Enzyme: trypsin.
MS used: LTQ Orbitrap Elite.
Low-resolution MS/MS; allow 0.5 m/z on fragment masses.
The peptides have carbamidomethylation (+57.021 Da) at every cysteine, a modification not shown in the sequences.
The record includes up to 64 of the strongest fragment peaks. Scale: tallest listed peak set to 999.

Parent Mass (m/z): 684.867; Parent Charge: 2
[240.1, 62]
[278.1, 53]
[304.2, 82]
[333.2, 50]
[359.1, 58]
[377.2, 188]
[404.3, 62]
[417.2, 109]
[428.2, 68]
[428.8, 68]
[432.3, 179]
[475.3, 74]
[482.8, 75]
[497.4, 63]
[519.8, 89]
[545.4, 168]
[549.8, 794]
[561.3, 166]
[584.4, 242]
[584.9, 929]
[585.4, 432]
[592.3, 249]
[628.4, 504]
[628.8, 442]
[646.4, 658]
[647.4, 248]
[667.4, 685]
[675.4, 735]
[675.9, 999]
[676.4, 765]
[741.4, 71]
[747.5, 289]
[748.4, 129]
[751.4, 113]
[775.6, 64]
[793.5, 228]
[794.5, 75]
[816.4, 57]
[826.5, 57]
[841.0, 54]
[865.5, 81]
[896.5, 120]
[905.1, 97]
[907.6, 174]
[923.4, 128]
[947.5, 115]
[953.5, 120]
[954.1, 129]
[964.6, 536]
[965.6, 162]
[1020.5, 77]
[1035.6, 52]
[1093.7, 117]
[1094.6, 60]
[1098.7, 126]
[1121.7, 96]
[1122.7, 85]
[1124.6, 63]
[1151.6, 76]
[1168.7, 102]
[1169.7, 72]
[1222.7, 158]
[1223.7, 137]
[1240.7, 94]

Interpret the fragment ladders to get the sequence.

Precursor m/z = 684.867, charge = 2+, neutral mass = 1367.719 Da.

y ions read from the C-terminal end; the starting point is water plus a proton (19.018):
y? 432.3: +413.3 = a gap (residues unknown)
y? 545.4: +113.1 = L/I
y? 646.4: +101.0 = T
y? 793.5: +147.1 = F
y? 907.6: +114.1 = N
y? 964.6: +57.0 = G
y? 1168.7: +204.1 = a mass that would fit F + G, or G + M(+15.99)
Last y ion to whole peptide (MH+): 200.0 = a mass that would fit A + E, or L/I + S, or T + V

b series | from N-terminus | start H+ (1.007):
b? 1093.7: +1092.7 = a gap (residues unknown)
b? 1222.7: +129.0 = E
From the last b ion to the whole peptide (MH+ - H2O): 128.0 = K/Q

The complement of y 432.3 lies 156.3 from b 1093.7: R

What the steps support is [200.0 Da][204.1 Da]GNFTLRE(K/Q); they leave the rest open. L stands for leucine or isoleucine, which have the same mass.

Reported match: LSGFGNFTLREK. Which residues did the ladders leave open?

LS weighs 200.116, for the gap of 200.0.
GF weighs 204.090, for the gap of 204.1.
Whole peptide: calculated 1367.720 Da, measured 1367.719.

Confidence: high, 99%
Peak assignments: b3-H2O+ = 240.1, a4+ = 377.2, y3+ = 432.3, y8++ = 482.8, y4+ = 545.4, y10++ = 584.9, y11++ or y5-H2O+ = 628.4, y5+ = 646.4, y5+ M+1 = 647.4, precursor-H2O++ = 675.9, y6-H2O+ = 775.6, y6+ = 793.5, y6+ M+1 = 794.5, y7+ = 907.6, y8-NH3+ = 947.5, y8+ = 964.6, y8+ M+1 = 965.6, b10+ = 1093.7, y10-NH3+ = 1151.6, y10+ = 1168.7, y10+ M+1 = 1169.7, b11+ = 1222.7, b11+ M+1 = 1223.7